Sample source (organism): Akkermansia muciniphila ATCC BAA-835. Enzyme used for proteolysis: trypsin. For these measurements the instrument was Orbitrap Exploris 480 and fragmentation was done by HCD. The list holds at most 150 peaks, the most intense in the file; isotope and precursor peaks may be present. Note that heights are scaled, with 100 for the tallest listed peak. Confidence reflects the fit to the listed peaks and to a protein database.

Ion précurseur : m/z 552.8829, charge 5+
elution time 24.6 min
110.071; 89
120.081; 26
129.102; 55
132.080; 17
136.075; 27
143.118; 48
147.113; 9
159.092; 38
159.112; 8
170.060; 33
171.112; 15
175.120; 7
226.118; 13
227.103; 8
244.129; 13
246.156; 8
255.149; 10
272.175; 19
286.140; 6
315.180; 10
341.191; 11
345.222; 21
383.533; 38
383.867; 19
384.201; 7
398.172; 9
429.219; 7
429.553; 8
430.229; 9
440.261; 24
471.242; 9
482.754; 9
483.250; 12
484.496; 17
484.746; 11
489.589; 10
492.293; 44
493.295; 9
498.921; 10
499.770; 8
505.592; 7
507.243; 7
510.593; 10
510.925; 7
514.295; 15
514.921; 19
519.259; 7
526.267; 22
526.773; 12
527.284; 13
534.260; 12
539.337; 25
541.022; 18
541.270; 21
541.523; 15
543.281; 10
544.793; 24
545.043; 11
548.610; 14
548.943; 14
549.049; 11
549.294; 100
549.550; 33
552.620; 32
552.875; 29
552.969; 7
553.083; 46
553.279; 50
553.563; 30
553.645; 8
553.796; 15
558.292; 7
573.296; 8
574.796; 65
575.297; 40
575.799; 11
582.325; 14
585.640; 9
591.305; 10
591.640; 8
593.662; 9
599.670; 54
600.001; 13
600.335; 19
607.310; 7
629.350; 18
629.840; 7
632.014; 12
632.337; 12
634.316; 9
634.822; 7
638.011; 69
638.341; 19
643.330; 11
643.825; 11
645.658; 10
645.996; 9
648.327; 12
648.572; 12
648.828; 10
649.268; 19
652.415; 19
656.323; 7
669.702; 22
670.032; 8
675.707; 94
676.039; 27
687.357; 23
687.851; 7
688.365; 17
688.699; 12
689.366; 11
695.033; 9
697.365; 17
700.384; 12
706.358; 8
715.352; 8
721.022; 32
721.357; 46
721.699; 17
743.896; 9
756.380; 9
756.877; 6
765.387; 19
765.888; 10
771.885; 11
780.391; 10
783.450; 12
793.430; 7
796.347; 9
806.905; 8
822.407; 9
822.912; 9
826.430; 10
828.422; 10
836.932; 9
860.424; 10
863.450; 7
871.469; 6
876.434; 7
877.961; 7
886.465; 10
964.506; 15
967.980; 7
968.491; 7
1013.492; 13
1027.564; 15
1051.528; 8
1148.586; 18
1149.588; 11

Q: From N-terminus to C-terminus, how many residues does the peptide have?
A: The peptide has 24 residues.

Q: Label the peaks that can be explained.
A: 175.120 = y1; 246.156 = y2; 345.222 = y3; 492.293 = y4; 629.350 = y5; 315.180 = y5++; 700.384 = y6; 863.450 = y7; 964.506 = y8; 482.754 = y8++; 1051.528 = y9; 526.267 = y9++; 1148.586 = y10; 574.796 = y10++; 383.533 = y10+++; 643.330 = y11++; 429.219 = y11+++; 765.387 = y13++; 510.593 = y13+++; 822.407 = y14++; 548.610 = y14+++; 886.465 = y15++; 591.305 = y15+++; 967.980 = y16++; 645.658 = y16+++; 721.022 = y18+++; 171.112 = b2; 286.140 = b3; 600.335 = b6; 826.430 = b8; 806.905 = b14++; 634.316 = y11-H2O++; 756.380 = y13-H2O++; 483.250 = b5-H2O; 582.325 = b6-H2O; 607.310 = b11-H2O++; 143.118 = a2; 384.201 = int. HFV; 430.229 = int. VDKS; 110.071 = H immonium; 120.081 = F immonium; 136.075 = Y immonium; 383.867 = y10+++ isotope; 429.553 = y11+++ isotope; 493.295 = y4 isotope; 510.925 = y13+++ isotope; 526.773 = y9++ isotope; 548.943 = y14+++ isotope; 575.297 = y10++ isotope; 575.799 = y10++ 2nd isotope; 591.640 = y15+++ isotope; 634.822 = y11-H2O++ isotope; 645.996 = y16+++ isotope; 721.357 = y18+++ isotope; 756.877 = y13-H2O++ isotope; 765.888 = y13++ isotope; 822.912 = y14++ isotope; 1149.588 = y10 isotope

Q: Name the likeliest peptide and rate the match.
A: AVDKSVPEYKNPFHPSTYAHFVAR
P(correct): 99%
Competing matches: none
Probably mixed in: WLDQRDKNKPFMLVVGHK/4 at m/z 553.55, with 147.113 = y1; 341.191 = y3; 440.261 = y4; 652.415 = y6; 783.450 = y7